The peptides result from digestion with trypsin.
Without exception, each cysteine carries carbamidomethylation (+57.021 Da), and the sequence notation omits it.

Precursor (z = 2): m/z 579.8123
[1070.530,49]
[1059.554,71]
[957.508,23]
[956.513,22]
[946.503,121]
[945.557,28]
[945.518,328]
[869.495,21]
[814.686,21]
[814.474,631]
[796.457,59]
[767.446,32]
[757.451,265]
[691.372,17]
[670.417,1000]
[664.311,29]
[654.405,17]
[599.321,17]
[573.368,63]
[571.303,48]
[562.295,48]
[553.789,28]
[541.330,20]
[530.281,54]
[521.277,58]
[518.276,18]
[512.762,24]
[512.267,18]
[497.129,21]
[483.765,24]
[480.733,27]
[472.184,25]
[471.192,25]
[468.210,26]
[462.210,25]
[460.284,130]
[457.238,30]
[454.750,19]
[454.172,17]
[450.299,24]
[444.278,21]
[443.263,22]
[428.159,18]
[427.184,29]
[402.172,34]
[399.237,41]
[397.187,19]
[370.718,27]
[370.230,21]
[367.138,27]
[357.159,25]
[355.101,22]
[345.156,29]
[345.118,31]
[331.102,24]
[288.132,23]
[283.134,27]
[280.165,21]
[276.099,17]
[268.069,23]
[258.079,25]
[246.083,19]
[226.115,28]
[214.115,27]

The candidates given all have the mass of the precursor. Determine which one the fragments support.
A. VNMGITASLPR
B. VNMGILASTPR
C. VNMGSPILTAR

C, which is VNMGSPILTAR. The number of matched b and y ions is 7 for A, 7 for B and 10 for C.

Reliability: 0.99
Labelled peaks: 214.115 -> b2; 276.099 -> internal MGS; 345.156 -> b3; 370.718 -> y7-17^2; 443.263 -> y4-17; 460.284 -> y4; 472.184 -> b5-17; 521.277 -> y10-18^2; 530.281 -> y10^2; 571.303 -> precursor-17^2; 573.368 -> y5; 670.417 -> y6; 757.451 -> y7; 796.457 -> y8-18; 814.474 -> y8; 945.518 -> y9; 1059.554 -> y10